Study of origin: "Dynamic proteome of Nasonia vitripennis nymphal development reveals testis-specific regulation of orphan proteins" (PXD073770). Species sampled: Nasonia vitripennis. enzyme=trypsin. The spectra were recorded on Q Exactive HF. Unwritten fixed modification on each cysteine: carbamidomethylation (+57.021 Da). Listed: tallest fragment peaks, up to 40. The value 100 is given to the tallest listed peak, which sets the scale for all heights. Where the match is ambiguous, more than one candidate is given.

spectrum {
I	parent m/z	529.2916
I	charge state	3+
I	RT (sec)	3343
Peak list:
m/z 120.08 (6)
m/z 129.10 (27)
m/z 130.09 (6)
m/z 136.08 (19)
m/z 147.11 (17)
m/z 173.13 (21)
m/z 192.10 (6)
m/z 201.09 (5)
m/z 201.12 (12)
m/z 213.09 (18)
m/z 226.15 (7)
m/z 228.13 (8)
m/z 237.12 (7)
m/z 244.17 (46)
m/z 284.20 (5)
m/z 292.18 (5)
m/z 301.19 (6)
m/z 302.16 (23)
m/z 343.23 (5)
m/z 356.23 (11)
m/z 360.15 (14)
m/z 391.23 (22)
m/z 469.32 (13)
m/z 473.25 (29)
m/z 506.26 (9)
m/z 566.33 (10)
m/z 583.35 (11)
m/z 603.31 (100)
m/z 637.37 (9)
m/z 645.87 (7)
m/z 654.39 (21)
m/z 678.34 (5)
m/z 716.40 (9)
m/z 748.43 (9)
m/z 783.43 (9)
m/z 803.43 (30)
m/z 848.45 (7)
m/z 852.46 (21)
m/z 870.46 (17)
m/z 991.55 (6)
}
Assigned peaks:
ion	m/z
y1 +K	147.11
y2 +P	244.17
y3 +F	391.23
y4 +D	506.26
y5 +P	603.31
y5++	302.16
y6 +L	716.40
y7 +S	803.43
b3 +KVQ	356.23
b4 +I	469.32
b5 +N	583.35
b5++	292.18
b6 +A	654.39
b7 +E	783.43
b8 +S	870.46
y1-H2O	129.10
y1-NH3	130.09
b4-H2O++	226.15
b5-NH3	566.33
b6-NH3	637.37
b8-H2O	852.46
internal SL-CO	173.13
internal AE	201.09
internal SL	201.12
internal PD	213.09
internal VQ	228.13
internal PDF	360.15
F immonium	120.08
Sequence: KVQINAESLPDFPK
Match probability: 99%
Modified residues: none; Theoretical neutral mass: 1584.8512 Da; Explained intensity: 82%; Bond coverage: 11 of 13; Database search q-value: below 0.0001; Species: Nasonia vitripennis